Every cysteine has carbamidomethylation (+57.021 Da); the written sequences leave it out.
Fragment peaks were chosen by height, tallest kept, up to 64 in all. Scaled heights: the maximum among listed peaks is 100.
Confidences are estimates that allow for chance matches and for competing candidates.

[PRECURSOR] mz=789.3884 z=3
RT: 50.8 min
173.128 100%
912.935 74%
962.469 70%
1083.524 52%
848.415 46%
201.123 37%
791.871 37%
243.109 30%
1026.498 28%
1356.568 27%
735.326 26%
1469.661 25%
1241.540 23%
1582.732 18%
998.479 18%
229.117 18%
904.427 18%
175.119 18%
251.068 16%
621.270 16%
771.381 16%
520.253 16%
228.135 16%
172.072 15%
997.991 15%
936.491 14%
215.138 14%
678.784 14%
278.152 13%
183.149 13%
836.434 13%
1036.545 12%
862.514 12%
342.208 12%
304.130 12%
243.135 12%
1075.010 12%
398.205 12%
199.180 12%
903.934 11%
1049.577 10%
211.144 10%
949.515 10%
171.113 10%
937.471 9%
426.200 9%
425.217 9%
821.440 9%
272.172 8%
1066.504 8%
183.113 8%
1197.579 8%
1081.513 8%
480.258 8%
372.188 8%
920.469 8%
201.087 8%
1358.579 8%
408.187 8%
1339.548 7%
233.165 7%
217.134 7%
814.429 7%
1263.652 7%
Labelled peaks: y2 +MK = 278.152; y11 = 1356.568; y11^2+ = 678.784; y12 +L = 1469.661; y12^2+ = 735.326; y13 +L = 1582.732; y13^2+ = 791.871; y14^2+ +L = 848.415; y15^2+ +E = 912.935; y16^2+ +V = 962.469; y17^2+ +A = 997.991; y18^2+ +G = 1026.498; y19^2+ +N = 1083.524; b2 +SL = 201.123; b4 +NG = 372.188; y11-NH3 = 1339.548; y15-H2O^2+ = 903.934; y15-NH3^2+ = 904.427; y19-NH3^2+ = 1075.010; b2-H2O = 183.113; b5-H2O = 425.217; b5-NH3 = 426.200; a2 = 173.128; internal AV = 171.113; internal NG = 172.072; internal EL-CO = 215.138; internal LN = 228.135; internal VE = 229.117; internal NGA = 243.109; internal EL = 243.135
Best candidate: SLNGAVELLLGCFREEDGQMK (0.99)
Mods: only the fixed ones; Share of listed intensity explained: 67%; Backbone bonds with an ion: 10 of 20; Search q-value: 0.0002; Neutral mass: 2365.143 Da

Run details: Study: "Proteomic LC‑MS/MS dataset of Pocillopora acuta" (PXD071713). Sampled organism(s): Pocillopora acuta. Sample conditions: material: whole larvae (pool of 10); time: planula larva. The protease used was trypsin. Note that the data were acquired on Q Exactive HF with HCD fragmentation.